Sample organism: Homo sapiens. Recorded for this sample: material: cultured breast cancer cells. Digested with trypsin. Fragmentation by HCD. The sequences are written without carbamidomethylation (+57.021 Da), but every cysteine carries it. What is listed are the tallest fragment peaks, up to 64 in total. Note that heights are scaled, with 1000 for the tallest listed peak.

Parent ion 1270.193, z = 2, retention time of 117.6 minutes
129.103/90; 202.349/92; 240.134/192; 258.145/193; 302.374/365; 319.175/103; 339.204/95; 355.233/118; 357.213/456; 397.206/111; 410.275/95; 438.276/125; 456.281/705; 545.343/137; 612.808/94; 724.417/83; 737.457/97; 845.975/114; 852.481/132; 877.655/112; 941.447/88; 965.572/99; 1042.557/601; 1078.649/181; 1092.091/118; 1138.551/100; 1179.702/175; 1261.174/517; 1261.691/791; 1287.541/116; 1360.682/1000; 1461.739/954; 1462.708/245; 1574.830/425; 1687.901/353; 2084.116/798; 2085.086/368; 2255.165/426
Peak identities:
319.175 → y3 +SGR
545.343 → y5 +LL
1360.682 → y12
1461.739 → y13 +T
1574.830 → y14 +I
1687.901 → y15 +I
2084.116 → y19
1042.557 → y19 2+
1092.091 → y20 2+ +V
258.145 → b2 +EK
357.213 → b3 +V
456.281 → b4 +V
737.457 → b7 +PLA
852.481 → b8 +D
965.572 → b9 +I
1078.649 → b10 +I
1179.702 → b11 +T
240.134 → b2-H2O
339.204 → b3-H2O
438.276 → b4-H2O
1261.174 → parent-H2O 2+
1261.691 → parent-NH3 2+
397.206 → PLAD internal
Peptide candidates:
1) EKVVPLADIITPNQFEAELLSGR [strong, 90%]
Modifications: none
Formula: C114H187N29O36
Calculated monoisotopic mass: 2538.3694 Da
Protein: Pyridoxal kinase (PDXK, O00764)
Order not fixed by the main ion series: E1-K2, P5-A7, P12-E18, S21-R23